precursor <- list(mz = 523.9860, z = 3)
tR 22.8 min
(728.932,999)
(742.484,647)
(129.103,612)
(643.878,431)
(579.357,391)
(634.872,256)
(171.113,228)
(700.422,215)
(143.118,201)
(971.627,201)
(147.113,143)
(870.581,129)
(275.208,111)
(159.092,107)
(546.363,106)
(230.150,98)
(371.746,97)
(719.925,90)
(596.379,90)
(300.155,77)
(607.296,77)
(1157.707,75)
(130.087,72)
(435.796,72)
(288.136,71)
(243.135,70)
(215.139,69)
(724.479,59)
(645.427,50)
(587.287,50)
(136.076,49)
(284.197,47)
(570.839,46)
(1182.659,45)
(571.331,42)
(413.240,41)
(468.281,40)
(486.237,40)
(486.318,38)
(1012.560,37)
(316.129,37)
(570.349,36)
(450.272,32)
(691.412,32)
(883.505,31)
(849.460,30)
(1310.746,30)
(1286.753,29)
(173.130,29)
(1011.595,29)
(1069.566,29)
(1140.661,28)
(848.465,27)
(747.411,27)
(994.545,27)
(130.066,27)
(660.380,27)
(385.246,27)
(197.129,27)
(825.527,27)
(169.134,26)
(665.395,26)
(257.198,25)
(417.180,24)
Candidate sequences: {"LGIEWTKPVGTIKK": "secure"}
Modifications: none
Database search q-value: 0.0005
Observed mass: 1568.936 Da
Fragment matches:
(728.932,999) (y13²⁺)
(742.484,647) (y7)
(129.103,612) (y1-H2O)
(643.878,431) (y11²⁺)
(579.357,391) (y10²⁺)
(634.872,256) (y11-H2O²⁺)
(171.113,228) (b2)
(700.422,215) (y12²⁺)
(143.118,201) (a2)
(971.627,201) (y9)
(147.113,143) (y1)
(870.581,129) (y8)
(275.208,111) (y2)
(159.092,107) (imm. W)
(546.363,106) (y5)
(230.150,98) (TK internal)
(371.746,97) (y7²⁺)
(719.925,90) (y13-H2O²⁺)
(596.379,90) (PVGTIK internal)
(300.155,77) (GIE internal)
(607.296,77) (?)
(1157.707,75) (y10)
(130.087,72) (y1-NH3)
(435.796,72) (y8²⁺)
(288.136,71) (WT internal)
(243.135,70) (IE internal)
(215.139,69) (TI internal)
(724.479,59) (y7-H2O)
(645.427,50) (y6)
(587.287,50) (?)
(136.076,49) (?)
(284.197,47) (b3)
(570.839,46) (y10-NH3²⁺)
(1182.659,45) (b11)
(571.331,42) (?)
(413.240,41) (b4)
(468.281,40) (PVGTI internal)
(486.237,40) (GIEW internal)
(486.318,38) (y9²⁺)
(1012.560,37) (?)
(316.129,37) (EW internal)
(570.349,36) (y10-H2O²⁺)
(450.272,32) (?)
(691.412,32) (y12-H2O²⁺)
(883.505,31) (?)
(849.460,30) (?)
(1310.746,30) (?)
(1286.753,29) (y11)
(173.130,29) (?)
(1011.595,29) (?)
(1069.566,29) (?)
(1140.661,28) (?)
(848.465,27) (?)
(747.411,27) (?)
(994.545,27) (?)
(130.066,27) (?)
(660.380,27) (?)
(385.246,27) (a4)
(197.129,27) (PV internal)
(825.527,27) (?)
(169.134,26) (PV-CO internal)
(665.395,26) (?)
(257.198,25) (y2-H2O)
(417.180,24) (EWT internal)

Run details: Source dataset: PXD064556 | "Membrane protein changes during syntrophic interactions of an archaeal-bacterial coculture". Organisms in this study: Nitratidesulfovibrio vulgaris str. Hildenborough and Methanococcus maripaludis S2. The proteins were cleaved with trypsin. Mass spectrometer Orbitrap Exploris 480, fragmentation HCD.